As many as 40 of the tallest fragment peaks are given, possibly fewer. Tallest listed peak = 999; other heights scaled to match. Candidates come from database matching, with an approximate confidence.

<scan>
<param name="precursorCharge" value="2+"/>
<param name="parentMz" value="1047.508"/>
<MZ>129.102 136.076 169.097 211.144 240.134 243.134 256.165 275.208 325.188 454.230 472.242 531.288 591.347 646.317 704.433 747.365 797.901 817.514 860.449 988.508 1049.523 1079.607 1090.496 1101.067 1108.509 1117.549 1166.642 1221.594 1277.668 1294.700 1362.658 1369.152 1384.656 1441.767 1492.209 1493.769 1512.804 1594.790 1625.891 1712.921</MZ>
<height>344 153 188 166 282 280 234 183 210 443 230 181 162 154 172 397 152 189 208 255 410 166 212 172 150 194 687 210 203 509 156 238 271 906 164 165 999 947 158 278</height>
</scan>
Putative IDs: no peptide assigned

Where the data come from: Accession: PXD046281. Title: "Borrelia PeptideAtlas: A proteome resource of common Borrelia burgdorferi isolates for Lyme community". In terms of species, the sample is from Borreliella burgdorferi. The sample: run type: fraction series; strain: B31-5A4; extract: total proteome, high pH reversed-phase fractionation; fraction: fraction 1.